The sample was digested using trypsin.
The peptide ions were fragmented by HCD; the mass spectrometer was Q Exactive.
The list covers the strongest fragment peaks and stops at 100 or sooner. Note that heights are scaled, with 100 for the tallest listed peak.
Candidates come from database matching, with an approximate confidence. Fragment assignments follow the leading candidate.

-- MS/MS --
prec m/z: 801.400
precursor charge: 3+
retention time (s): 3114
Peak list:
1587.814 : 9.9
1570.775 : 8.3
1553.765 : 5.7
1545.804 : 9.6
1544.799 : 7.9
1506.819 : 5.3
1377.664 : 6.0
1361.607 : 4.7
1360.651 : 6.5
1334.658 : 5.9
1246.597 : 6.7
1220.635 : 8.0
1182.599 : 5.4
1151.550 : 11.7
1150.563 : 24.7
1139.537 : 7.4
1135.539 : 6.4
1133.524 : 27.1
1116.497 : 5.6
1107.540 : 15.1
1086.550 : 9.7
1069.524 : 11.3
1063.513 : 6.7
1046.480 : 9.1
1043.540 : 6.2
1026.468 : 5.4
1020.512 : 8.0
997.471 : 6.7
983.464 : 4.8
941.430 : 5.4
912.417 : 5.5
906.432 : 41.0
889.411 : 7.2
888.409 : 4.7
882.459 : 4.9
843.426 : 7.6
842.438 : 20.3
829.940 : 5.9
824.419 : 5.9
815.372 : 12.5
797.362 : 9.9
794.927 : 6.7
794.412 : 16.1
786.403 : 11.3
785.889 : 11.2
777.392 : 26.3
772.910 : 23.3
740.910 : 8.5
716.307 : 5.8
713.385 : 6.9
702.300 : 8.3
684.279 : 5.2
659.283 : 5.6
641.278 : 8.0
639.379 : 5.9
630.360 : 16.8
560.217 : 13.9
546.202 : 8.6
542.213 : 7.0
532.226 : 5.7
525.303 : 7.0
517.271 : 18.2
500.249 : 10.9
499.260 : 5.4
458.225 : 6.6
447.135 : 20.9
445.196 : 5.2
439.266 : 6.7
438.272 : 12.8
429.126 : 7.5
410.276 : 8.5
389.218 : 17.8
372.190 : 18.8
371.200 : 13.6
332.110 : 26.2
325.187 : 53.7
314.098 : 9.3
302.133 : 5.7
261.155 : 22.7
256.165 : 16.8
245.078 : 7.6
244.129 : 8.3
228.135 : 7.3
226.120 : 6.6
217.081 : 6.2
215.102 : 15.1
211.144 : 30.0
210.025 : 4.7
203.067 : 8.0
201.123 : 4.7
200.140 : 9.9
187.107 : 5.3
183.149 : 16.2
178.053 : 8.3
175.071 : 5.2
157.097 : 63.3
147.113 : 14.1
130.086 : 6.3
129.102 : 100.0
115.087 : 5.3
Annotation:
y1 +K 147.113
y2 +N 261.155
y3 +Q 389.218
y4 +Q 517.271
y5 +L 630.360
y6 +M[Oxidation] 777.392
y7 +E 906.432
y8 +R[Deamidated] 1063.513
y9 +S 1150.563
y11 +NI 1377.664
y13 +PL 1587.814
y13++ 794.412
b2 +GV 157.097
b3 +V 256.165
b5 +DS 458.225
b7 +ED 702.300
b8 +L 815.372
b9 +P 912.417
b11 +LN 1139.537
y1-NH3 130.086
y2-NH3 244.129
y3-NH3 372.190
y4-H2O 499.260
y4-NH3 500.249
y7-H2O 888.409
y7-NH3 889.411
y8-NH3 1046.480
y9-CH4SO 1086.550
y9-NH3 1133.524
y10-NH3 1246.597
y11-NH3 1360.651
y13-NH3 1570.775
y13-NH3++ 785.889
y14-NH3++ 842.438
b7-H2O 684.279
b8-H2O 797.362
a2 129.102
int DS-CO 175.071
int LP-CO 183.149
int VD-CO 187.107
int LN-CO 200.140
int IS 201.123
int DS 203.067
int LP 211.144
int VD 215.102
int SE 217.081
int LN 228.135
int ED 245.078
int VDS 302.133
int DSE-H2O 314.098
int PLN 325.187
int DSE 332.110
int LPLN 438.272
int DSED 447.135
int PLNIS 525.303
Suggested sequence: GVVDSEDLPLNISR[Deamidated]EM[Oxidation]LQQNK (confidence 0.90)
PTMs: citrullination on R14 and oxidation on M16 | Molecular formula: C100H168N28O38S | Calculated mass: 2401.1795 Da | Cleavages seen: 17 of 20 | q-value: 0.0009 | Order not fixed by the main ion series: G1-V2, D4-S5, E6-D7